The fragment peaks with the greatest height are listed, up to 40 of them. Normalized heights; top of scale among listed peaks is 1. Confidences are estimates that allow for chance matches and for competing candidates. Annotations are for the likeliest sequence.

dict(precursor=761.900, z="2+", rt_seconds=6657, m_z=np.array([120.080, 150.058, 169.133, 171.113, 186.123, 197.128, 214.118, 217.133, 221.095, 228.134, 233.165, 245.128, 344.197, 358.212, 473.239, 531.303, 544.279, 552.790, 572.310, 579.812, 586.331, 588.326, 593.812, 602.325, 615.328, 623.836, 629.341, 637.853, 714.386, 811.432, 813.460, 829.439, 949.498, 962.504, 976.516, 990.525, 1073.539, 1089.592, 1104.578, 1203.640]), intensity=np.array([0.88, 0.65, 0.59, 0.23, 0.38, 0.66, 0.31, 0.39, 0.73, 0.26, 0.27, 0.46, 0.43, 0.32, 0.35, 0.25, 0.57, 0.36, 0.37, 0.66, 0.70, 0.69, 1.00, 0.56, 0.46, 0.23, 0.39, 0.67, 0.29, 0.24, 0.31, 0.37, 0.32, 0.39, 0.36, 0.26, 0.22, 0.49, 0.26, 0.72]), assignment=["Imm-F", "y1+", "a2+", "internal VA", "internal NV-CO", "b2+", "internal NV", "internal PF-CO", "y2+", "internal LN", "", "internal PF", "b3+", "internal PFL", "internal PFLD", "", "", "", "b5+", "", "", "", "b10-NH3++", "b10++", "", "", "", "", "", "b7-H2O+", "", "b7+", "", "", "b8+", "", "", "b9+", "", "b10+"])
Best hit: VPFLDKEFLNVAM, probability 50% / VPFLDKEFINVAM, probability 50%
The I/L forms fit the peaks equally well.
Measured neutral mass: 1521.785 Da

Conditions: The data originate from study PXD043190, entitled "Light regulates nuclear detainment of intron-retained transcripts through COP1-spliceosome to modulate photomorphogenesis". Biological source: Arabidopsis thaliana. Conditions of this sample: genotype: DCS2 overexpression (YFP tag); treatment: immunoprecipitation bait DCS2 (YFP tag). The protease here was trypsin. Fragmentation by HCD; spectra measured on Orbitrap Fusion.